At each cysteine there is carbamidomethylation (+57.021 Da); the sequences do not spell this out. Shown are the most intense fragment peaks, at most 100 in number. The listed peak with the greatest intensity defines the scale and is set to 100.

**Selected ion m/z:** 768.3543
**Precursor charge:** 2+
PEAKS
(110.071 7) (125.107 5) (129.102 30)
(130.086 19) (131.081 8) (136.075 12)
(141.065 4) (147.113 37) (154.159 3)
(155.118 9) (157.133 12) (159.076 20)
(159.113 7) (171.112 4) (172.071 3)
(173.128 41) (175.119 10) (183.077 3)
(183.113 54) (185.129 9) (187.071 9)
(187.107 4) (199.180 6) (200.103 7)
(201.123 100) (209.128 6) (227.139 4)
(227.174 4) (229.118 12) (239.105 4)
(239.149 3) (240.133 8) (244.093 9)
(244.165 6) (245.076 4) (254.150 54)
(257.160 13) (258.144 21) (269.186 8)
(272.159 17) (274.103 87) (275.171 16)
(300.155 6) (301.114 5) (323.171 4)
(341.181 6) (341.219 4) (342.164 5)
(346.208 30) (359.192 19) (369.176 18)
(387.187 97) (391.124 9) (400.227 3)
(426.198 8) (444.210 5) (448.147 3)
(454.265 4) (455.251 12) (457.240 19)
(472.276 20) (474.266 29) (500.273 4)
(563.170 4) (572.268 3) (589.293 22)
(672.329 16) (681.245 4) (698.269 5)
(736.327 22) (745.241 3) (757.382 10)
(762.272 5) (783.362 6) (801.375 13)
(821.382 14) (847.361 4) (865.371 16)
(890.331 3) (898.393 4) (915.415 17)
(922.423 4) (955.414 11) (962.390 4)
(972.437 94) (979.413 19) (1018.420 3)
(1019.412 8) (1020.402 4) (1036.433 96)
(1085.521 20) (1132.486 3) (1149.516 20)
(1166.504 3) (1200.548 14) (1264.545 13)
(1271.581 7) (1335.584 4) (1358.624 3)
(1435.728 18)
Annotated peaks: 147.113 y1 +K | 275.171 y2 +Q | 346.208 y3 +A | 474.266 y4 +Q | 589.293 y5 +D | 736.327 y6 +M[Oxidation] | 865.371 y7 +E | 979.413 y8 +N | 1036.433 y9 +G | 1149.516 y10 +I | 1264.545 y11 +D | 1335.584 y12 +A | 201.123 b2 +LS | 272.159 b3 +A | 387.187 b4 +D | 500.273 b5 +I | 129.102 y1-18 | 130.086 y1-17 | 257.160 y2-18 | 258.144 y2-17 | 457.240 y4-17 | 572.268 y5-17 | 672.329 y6-64 | 801.375 y7-64 | 847.361 y7-18 | 915.415 y8-64 | 962.390 y8-17 | 972.437 y9-64 | 1018.420 y9-18 | 1019.412 y9-17 | 1085.521 y10-64 | 1132.486 y10-17 | 1200.548 y11-64 | 1271.581 y12-64 | 1358.624 y13-64 | 183.113 b2-18 | 254.150 b3-18 | 369.176 b4-18 | 173.128 a2 | 244.165 a3 | 359.192 a4 | 472.276 a5 | 131.081 internal-SA-28 | 141.065 internal-SA-18 | 159.076 internal-SA | 171.112 internal-IG | 172.071 internal-GN | 187.071 internal-AD | 200.103 internal-QA | 229.118 internal-DI | 244.093 internal-NE | 274.103 internal-SAD | 300.155 internal-ADI | 301.114 internal-GNE | 391.124 internal-NEM[Oxidation] | 448.147 internal-GNEM[Oxidation]
Possible sequences:
1) LSADIGNEM[Oxidation]DQAQK (confidence 99%)
Modified residues: oxidation on M9
Share of listed intensity explained: 82%
Order not fixed by the main ion series: L1-S2

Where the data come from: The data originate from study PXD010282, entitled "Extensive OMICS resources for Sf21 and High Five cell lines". The study's record names Spodoptera frugiperda and Trichoplusia ni. Sample details: strain: Sf21; material: cells; extract: tryptic peptides, high pH reversed-phase prefractionated; method: MaxQuant Andromeda peak list, HCD FTMS. Digest: trypsin. Note that fragments of known charge are reported as if singly charged.